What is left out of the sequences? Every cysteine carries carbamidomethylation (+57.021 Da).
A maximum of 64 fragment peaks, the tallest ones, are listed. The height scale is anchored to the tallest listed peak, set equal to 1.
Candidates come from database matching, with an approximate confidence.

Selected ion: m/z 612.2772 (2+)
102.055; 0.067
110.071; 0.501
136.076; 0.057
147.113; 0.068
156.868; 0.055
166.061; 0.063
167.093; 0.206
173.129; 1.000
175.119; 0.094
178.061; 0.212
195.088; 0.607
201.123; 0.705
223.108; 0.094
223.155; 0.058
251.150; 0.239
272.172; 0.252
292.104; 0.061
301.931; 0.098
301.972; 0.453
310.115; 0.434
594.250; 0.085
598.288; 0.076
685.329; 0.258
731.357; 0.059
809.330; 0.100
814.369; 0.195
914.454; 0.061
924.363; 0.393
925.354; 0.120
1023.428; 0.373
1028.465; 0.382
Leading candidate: SLVDEEM[Oxidation]QEK
Chance of being right: 0.90
Close rivals: n/a
PTMs: oxidation on M7; Elemental formula: C49H82N12O22S; Calculated mass: 1222.5387 Da; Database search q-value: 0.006; Stretches of unproven order: S1-L2, E5-E9
What each peak is: 102.055 [E immonium], 147.113 [y1], 173.129 [a2], 201.123 [b2], 809.330 [y6], 924.363 [y7], 1023.428 [y8]
Probably mixed in: GHDVESPYYR (2+), giving 175.119 [y1], 195.088 [b2], 310.115 [b3], 685.329 [y5], 814.369 [y6], 1028.465 [y8]

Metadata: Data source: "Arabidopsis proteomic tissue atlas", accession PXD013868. The sample was taken from Arabidopsis thaliana. Conditions of this sample: strain: Columbia-0; genotype: wild type. The protease used was trypsin. Recorded with HCD fragmentation (instrument: Q Exactive HF).